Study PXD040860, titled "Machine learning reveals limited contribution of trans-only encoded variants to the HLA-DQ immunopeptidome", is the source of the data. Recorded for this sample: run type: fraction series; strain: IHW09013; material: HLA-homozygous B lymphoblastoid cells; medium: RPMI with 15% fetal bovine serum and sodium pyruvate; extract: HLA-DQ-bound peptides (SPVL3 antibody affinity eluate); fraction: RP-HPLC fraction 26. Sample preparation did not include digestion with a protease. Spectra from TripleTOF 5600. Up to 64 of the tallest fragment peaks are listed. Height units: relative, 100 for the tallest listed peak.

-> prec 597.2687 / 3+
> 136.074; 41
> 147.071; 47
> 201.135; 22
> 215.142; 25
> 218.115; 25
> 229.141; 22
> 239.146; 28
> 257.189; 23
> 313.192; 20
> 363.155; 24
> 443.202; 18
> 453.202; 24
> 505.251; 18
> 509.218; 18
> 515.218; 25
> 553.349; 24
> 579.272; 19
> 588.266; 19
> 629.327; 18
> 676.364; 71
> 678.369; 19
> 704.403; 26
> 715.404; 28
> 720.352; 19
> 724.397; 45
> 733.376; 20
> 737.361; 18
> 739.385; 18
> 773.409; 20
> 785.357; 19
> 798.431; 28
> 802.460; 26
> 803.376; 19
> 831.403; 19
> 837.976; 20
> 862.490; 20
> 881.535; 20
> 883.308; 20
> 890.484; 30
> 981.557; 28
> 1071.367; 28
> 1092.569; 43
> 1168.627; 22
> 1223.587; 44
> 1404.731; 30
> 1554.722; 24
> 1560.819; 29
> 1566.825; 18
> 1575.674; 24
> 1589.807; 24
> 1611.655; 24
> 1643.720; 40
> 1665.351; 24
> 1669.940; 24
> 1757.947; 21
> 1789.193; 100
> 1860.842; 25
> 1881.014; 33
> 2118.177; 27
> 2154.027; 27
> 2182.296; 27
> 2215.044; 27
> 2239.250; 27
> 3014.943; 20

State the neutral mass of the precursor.
Applying (m/z − 1.00728) × 3 yields 1788.784 Da.

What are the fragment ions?
y1+: 147.071
y2+: 218.115
y13+: 1575.674
b2+: 215.142
b6+: 704.403
b7+: 890.484
b9+: 1092.569
b10+: 1223.587
b14+: 1643.720
y8-NH3+: 883.308
b13-H2O+: 1554.722
a7+: 862.490

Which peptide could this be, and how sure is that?
TLVRSFWSDMM(ox)DSAQ
ID confidence: 0.85
Also possible: TLVRSFWSDM(ox)MDSAQ (prob. 0.10)
Localization is not certain.

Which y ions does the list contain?
y1, y2 and y13.